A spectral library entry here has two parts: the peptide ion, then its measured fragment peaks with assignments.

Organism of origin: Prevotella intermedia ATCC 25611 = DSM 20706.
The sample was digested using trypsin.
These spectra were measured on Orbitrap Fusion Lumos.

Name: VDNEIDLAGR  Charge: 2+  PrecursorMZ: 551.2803
(84.081, 388)
(86.097, 526) "imm(L/I)"
(87.055, 80) "imm(N)"
(101.071, 54)
(101.108, 60)
(110.072, 194)
(120.076, 53)
(120.081, 999)
(129.103, 789)
(130.087, 96)
(136.076, 135)
(147.114, 195)
(155.119, 82)
(158.093, 56) "y1-17"
(169.098, 77)
(173.130, 84)
(175.120, 322) "y1"
(178.241, 57)
(187.109, 95) "a2"
(187.145, 89)
(215.104, 175) "b2"
(216.099, 69)
(217.135, 95)
(226.084, 80)
(228.136, 132)
(231.151, 61)
(234.146, 76)
(244.094, 134)
(259.146, 68)
(276.172, 72)
(303.180, 88) "y3"
(329.149, 61) "b3"
(359.123, 59) "int(DNE)"
(397.211, 84)
(416.265, 239) "y4"
(458.192, 57) "b4"
(512.239, 82)
(531.293, 455) "y5"
(542.803, 59)
(599.393, 466)
(625.324, 64)
(644.378, 325) "y6"
(701.398, 76)
(712.357, 130)
(717.421, 64)
(728.437, 245)
(745.427, 65)
(757.406, 54)
(769.462, 89)
(773.422, 146) "y7"
(783.398, 94)
(804.452, 57)
(827.505, 533)
(833.463, 94)
(840.415, 69)
(855.438, 56)
(859.399, 90)
(870.440, 54) "y8-17"
(875.487, 86)
(887.464, 221) "y8"
(955.444, 301)
(974.575, 481)
(1002.493, 247) "y9"
(1013.462, 79)
Confidence: very strong

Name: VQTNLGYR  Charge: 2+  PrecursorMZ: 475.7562
(84.080, 191)
(86.096, 313) "imm(L/I)"
(100.075, 59)
(110.071, 352)
(112.087, 65) "imm(R-17)"
(113.071, 58)
(117.102, 278)
(120.080, 271)
(124.039, 351)
(129.102, 426)
(130.086, 145)
(136.075, 328) "imm(Y)"
(141.066, 136)
(141.102, 56)
(143.118, 84)
(147.113, 169)
(152.082, 104)
(158.092, 95) "y1-17"
(173.128, 169)
(175.119, 559) "y1"
(185.092, 300)
(187.107, 65)
(188.037, 210)
(193.097, 109)
(194.081, 56)
(201.124, 85)
(204.134, 93)
(205.064, 163)
(211.108, 171) "b2-17"
(213.087, 816)
(215.103, 52)
(215.139, 54)
(223.155, 258)
(228.134, 289) "b2"
(251.150, 100)
(256.092, 66)
(261.155, 148)
(271.177, 58)
(284.161, 77)
(304.161, 608)
(312.155, 316) "b3-17"
(320.091, 142)
(338.183, 74) "y2"
(375.234, 62)
(395.204, 251) "y3"
(408.212, 110)
(417.217, 170) "y7-18^2"
(419.190, 123)
(443.716, 92)
(508.287, 97) "y4"
(521.272, 62)
(532.273, 256)
(538.298, 428) "b5-18"
(622.331, 175) "y5"
(631.342, 138)
(637.367, 418)
(700.409, 259)
(709.348, 53)
(723.378, 999) "y6"
(736.435, 346)
(746.368, 443)
(813.496, 106)
(834.411, 172) "y7-17"
(851.457, 533)
Confidence: very strong